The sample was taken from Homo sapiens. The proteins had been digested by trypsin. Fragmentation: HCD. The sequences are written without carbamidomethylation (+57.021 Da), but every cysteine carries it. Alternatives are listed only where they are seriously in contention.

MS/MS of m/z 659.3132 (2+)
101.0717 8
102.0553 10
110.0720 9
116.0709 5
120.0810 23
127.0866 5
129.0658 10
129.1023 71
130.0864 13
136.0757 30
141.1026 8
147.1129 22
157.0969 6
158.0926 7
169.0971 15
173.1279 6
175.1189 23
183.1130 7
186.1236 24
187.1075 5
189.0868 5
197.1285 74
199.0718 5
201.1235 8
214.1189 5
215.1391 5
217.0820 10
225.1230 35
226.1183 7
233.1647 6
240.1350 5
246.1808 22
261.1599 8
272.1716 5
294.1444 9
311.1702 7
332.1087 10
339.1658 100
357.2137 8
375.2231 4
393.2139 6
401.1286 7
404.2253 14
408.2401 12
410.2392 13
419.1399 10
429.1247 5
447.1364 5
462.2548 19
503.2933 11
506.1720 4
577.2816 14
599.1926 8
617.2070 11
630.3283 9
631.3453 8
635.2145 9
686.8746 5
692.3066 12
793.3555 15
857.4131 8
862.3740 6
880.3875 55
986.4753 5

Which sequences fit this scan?
(pyro)-QINVSTDDSEVK
ID confidence: 99%

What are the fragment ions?
ion	m/z
y1	147.1129
y2	246.1808
y3	375.2231
y4	462.2548
y5	577.2816
y6	692.3066
y7	793.3555
y8	880.3875
b2	225.1230
b3	339.1658
y1-H2O	129.1023
y1-NH3	130.0864
y3-H2O	357.2137
y8-H2O	862.3740
a2	197.1285
a3	311.1702
internal-VS-H2O	169.0971
internal-NV-CO	186.1236
internal-VS	187.1075
internal-ST	189.0868
internal-TD-H2O	199.0718
internal-NV	214.1189
internal-TD	217.0820
internal-TDD	332.1087
internal-STDD	419.1399
internal-DDSE	447.1364
Imm-Q	101.0717
Imm-E	102.0553

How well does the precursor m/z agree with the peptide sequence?
A theoretical m/z of 659.3121 puts the error at +1.7 ppm.

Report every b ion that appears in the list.
b2 and b3.

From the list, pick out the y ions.
y1, y2, y3, y4, y5, y6, y7 and y8.

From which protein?
U4/U6 small nuclear ribonucleoprotein Prp4 (PRPF4, O43172), residues 98 to 109.